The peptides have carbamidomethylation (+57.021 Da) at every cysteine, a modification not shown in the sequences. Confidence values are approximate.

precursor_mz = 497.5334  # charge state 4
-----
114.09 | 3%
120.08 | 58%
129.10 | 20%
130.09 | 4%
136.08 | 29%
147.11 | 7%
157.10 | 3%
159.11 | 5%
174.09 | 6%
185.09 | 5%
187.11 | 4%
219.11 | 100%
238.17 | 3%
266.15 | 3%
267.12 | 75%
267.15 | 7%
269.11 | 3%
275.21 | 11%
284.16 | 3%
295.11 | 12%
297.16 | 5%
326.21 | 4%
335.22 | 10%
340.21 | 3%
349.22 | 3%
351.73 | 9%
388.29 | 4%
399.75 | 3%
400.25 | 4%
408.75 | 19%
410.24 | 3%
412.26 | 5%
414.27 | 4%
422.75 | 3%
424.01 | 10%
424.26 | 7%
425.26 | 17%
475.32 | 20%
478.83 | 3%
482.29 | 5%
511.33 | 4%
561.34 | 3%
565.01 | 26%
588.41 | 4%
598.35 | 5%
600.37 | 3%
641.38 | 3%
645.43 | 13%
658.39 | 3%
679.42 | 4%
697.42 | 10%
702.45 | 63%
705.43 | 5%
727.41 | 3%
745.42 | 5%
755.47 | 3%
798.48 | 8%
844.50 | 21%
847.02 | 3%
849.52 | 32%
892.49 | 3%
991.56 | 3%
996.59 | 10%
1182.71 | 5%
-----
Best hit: YMPSVKVSVFFGGLSIKK [0.99]
Mods: none
Formula: C95H151N21O23S
Precursor mass error: +1.6 ppm
From protein: ATP-dependent RNA helicase DDX39A (DDX39A, O00148)
Residues: 138-155
Protein's organism: Homo sapiens
Measured neutral mass: 1986.104 Da
Residues whose order the peaks leave open: Y1-M2, S4-V5, V7-V9
Annotation: 120.08 (imm(F)); 129.10 (y1-H2O); 130.09 (y1-NH3); 136.08 (imm(Y)); 147.11 (y1); 157.10 (int PS-CO); 159.11 (y4(3+)); 185.09 (int PS); 187.11 (int SV); 238.17 (y4(2+)); 266.15 (int PSV-H2O); 267.12 (a2); 275.21 (y2); 284.16 (int PSV); 295.11 (b2); 351.73 (y7(2+)); 388.29 (y3); 399.75 (y15(4+)); 412.26 (int PSVK); 414.27 (int SVKV); 424.01 (y16(4+)); 424.26 (y16(4+)+i); 425.26 (y8(2+)); 475.32 (y4); 511.33 (int PSVKV); 565.01 (y16(3+)); 588.41 (y5); 598.35 (int PSVKVS); 641.38 (y12(2+)); 645.43 (y6); 702.45 (y7); 705.43 (y13(2+)); 798.48 (y15(2+)); 847.02 (y16(2+)); 849.52 (y8); 996.59 (y9)

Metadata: Sample organism: Homo sapiens. Digestion was done with trypsin. Fragmentation type: HCD.